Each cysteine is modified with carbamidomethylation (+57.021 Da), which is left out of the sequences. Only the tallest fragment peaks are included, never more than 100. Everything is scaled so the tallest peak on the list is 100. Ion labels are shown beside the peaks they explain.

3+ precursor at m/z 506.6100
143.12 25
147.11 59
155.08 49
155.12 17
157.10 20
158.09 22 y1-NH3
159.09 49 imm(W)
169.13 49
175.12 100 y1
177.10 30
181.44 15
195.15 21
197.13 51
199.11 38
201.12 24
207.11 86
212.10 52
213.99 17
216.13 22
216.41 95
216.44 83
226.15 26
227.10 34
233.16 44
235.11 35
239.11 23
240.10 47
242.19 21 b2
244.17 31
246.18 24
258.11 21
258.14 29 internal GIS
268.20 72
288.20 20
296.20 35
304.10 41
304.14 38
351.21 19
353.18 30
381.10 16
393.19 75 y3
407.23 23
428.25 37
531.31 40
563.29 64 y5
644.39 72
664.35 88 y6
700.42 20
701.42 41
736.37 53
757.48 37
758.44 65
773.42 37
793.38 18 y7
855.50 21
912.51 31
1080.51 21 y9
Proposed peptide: IKPVTWETGISMR 0.99
Monoisotopic mass: 1516.8072 Da
Error: +0.6 ppm
Share of listed intensity explained: 21%
From protein: Neuropilin (NRP1, E1BMX5)
Protein positions: 406-418

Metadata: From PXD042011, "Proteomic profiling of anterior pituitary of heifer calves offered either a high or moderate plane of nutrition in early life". Source organism: Bos taurus. Recorded for this sample: material: anterior pituitary; time: 21 weeks of age. Proteins were digested with trypsin. Instrument: Q Exactive HF; fragmentation: HCD.